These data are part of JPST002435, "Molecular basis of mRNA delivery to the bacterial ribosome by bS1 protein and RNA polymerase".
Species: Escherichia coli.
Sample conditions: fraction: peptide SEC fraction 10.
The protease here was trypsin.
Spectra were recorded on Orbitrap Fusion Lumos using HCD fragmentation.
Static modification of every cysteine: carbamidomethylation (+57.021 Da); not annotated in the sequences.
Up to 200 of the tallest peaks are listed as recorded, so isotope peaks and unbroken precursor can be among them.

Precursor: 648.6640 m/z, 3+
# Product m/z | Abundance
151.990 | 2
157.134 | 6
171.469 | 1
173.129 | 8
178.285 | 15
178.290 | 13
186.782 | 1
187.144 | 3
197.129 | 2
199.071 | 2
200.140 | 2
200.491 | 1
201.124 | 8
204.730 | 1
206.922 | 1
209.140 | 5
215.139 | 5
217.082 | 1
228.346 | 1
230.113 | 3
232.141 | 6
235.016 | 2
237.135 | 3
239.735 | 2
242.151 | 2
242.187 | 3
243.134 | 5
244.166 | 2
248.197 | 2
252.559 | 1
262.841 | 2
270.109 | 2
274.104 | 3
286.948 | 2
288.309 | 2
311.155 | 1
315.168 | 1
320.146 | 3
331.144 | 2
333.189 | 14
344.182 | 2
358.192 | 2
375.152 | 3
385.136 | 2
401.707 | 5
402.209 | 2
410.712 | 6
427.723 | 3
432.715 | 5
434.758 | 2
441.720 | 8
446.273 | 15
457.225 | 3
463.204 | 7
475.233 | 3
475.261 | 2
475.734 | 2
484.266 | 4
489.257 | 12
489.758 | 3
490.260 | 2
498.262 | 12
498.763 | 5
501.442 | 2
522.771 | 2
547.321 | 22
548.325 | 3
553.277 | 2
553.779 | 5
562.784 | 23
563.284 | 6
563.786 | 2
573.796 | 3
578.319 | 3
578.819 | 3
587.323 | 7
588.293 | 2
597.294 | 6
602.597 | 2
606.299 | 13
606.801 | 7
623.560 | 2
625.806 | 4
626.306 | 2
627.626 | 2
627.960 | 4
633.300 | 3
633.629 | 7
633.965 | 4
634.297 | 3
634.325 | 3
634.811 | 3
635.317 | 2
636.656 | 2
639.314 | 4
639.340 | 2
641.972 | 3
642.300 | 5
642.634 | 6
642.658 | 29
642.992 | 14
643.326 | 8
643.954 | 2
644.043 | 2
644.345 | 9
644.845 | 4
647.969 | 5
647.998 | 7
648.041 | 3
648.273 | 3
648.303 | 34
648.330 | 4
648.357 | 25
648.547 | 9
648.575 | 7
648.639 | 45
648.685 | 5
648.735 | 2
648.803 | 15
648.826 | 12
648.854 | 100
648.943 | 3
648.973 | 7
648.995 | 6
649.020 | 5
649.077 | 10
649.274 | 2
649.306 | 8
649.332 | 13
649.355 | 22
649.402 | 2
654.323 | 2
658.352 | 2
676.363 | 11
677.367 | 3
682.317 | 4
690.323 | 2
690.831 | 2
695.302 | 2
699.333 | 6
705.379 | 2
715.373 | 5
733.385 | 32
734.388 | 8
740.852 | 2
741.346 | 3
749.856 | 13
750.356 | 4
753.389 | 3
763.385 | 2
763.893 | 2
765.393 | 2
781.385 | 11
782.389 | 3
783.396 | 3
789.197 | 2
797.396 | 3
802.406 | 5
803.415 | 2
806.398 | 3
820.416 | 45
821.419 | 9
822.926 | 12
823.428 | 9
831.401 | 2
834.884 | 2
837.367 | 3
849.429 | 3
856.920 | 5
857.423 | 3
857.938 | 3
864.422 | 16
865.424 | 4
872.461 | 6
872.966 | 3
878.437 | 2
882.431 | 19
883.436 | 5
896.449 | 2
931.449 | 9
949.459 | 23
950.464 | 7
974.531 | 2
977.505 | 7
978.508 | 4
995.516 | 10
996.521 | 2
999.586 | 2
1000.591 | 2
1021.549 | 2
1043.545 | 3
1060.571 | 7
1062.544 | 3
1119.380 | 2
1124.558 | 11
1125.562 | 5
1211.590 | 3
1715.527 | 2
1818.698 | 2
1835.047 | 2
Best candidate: TQSHVEVTLESGETLTGR (almost certain)
Mods: none | Formula: C80H134N24O32 | Backbone bonds with an ion: 13 of 17 | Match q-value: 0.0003 | From protein: 2-octaprenyl-6-methoxyphenol hydroxylase (ubiH, P25534) | Protein's organism: Escherichia coli | Order not fixed by the main ion series: T1-Q2, S3-V5, G17-R18
What each peak is:
m/z 173.129: int. VT-28
m/z 187.144: int. TL-28
m/z 197.129: int. TL-18
m/z 199.071: int. ES-18
m/z 201.124: int. VT
m/z 209.140: int. HV-28
m/z 215.139: int. TL
m/z 217.082: int. ES
m/z 230.113: b2
m/z 232.141: y2
m/z 237.135: int. HV
m/z 243.134: int. LE
m/z 274.104: int. ESG
m/z 333.189: y3
m/z 344.182: int. TLE
m/z 358.192: y7-18^2
m/z 375.152: int. SGET
m/z 401.707: y8-18^2
m/z 402.209: y8-18^2 isotope
m/z 410.712: y8^2
m/z 432.715: b8-18^2
m/z 441.720: b8^2
m/z 446.273: y4
m/z 475.233: y9^2
m/z 475.734: y9^2 isotope
m/z 489.257: b9-18^2
m/z 489.758: b9-18^2 isotope
m/z 490.260: b9-18^2 2nd isotope
m/z 498.262: b9^2
m/z 498.763: b9^2 isotope
m/z 522.771: y10-18^2
m/z 547.321: y5
m/z 548.325: y5 isotope
m/z 553.277: b5
m/z 553.779: b10-18^2
m/z 562.784: b10^2
m/z 563.284: b10^2 isotope
m/z 563.786: b10^2 2nd isotope
m/z 597.294: b11-18^2
m/z 606.299: b11^2
m/z 606.801: b11^2 isotope
m/z 625.806: b12-18^2
m/z 626.306: b12-18^2 isotope
m/z 634.811: b12^2
m/z 635.317: b12^2 isotope
m/z 642.658: parent-18^3
m/z 642.992: parent-18^3 isotope
m/z 643.326: parent-18^3 2nd isotope
m/z 654.323: a6
m/z 658.352: y6-18
m/z 676.363: y6
m/z 677.367: y6 isotope
m/z 682.317: b6
m/z 690.323: b13-18^2
m/z 690.831: b13-18^2 isotope
m/z 699.333: b13^2
m/z 715.373: y7-18
m/z 733.385: y7
m/z 734.388: y7 isotope
m/z 740.852: b14-18^2
m/z 741.346: b14-17^2
m/z 749.856: b14^2
m/z 750.356: b14^2 isotope
m/z 753.389: a7
m/z 781.385: b7
m/z 782.389: b7 isotope
m/z 783.396: b7 2nd isotope
m/z 797.396: b15-18^2
m/z 802.406: y8-18
m/z 803.415: y8-18 isotope
m/z 806.398: b15^2
m/z 820.416: y8
m/z 821.419: y8 isotope
m/z 849.429: y16-17^2
m/z 856.920: b16^2
m/z 857.423: b16^2 isotope
m/z 857.938: y16^2
m/z 864.422: b8-18
m/z 865.424: b8-18 isotope
m/z 882.431: b8
m/z 883.436: b8 isotope
m/z 931.449: y9-18
m/z 949.459: y9
m/z 950.464: y9 isotope
m/z 977.505: b9-18
m/z 978.508: b9-18 isotope
m/z 995.516: b9
m/z 996.521: b9 isotope
m/z 1062.544: y10
m/z 1124.558: b10
m/z 1125.562: b10 isotope
m/z 1211.590: b11